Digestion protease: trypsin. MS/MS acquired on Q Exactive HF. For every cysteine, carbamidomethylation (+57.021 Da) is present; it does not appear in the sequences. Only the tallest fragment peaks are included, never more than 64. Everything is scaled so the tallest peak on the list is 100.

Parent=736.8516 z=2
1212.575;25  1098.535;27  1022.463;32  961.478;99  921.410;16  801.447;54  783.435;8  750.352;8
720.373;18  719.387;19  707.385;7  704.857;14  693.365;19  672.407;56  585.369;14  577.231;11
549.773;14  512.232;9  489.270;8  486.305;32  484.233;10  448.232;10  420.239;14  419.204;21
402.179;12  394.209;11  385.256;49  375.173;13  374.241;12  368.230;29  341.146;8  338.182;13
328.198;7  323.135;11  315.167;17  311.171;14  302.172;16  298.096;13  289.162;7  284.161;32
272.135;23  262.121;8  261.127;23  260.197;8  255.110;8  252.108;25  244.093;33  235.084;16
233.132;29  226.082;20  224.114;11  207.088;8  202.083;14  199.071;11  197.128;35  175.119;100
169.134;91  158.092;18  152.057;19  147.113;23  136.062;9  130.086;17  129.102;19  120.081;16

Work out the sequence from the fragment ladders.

A precursor at m/z 736.8516 with charge 2+ means a neutral mass of 1471.689 Da.

y ions, from the C-terminus, starting at water plus a proton (19.018):
y1 175.119: +156.101 = R
y3 385.256: +210.137 = a gap that may be L/I + P (this step gives no order)
y4 486.305: +101.049 = T
y5 585.369: +99.064 = V
y6 672.407: +87.038 = S
y7 801.447: +129.040 = E
y8 961.478: +160.031 = C(+57.02)
y9 1098.535: +137.057 = H
y10 1212.575: +114.040 = N
Gap between the last y ion and the whole peptide (MH+): 260.12 = a gap that may be L/I + M(+15.99), or P + Y (this step gives no order)

b series read N-terminus first; origin at a proton (1.007):
b2 261.127: +260.120 = a gap that may be L/I + M(+15.99), or P + Y (this step gives no order)
b3 375.173: +114.046 = N
b4 512.232: +137.059 = H

Together the steps give [260.120 Da]NHCESVT[210.137 Da]R, with each open stretch written as its mass.

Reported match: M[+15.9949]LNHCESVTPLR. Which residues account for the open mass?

M[+15.9949]L accounts for the 260.120 gap (calc. 260.119).
PL accounts for the 210.137 gap (calc. 210.137).
The peptide's calculated mass is 1471.691 Da.

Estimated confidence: secure
Annotated peaks:
- 175.119: y1
- 385.256: y3
- 486.305: y4
- 585.369: y5
- 672.407: y6
- 801.447: y7
- 961.478: y8
- 1098.535: y9
- 549.773: y9^2+
- 1212.575: y10
- 261.127: b2
- 375.173: b3
- 512.232: b4
- 158.092: y1-NH3
- 368.230: y3-NH3
- 783.435: y7-H2O
- 197.128: b2-CH4SO
- 311.171: b3-CH4SO
- 448.232: b4-CH4SO
- 233.132: a2
- 484.233: a4
- 704.857: precursor-CH4SO^2+
- 224.114: int(NH-CO)
- 252.108: int(NH)
- 298.096: int(HC)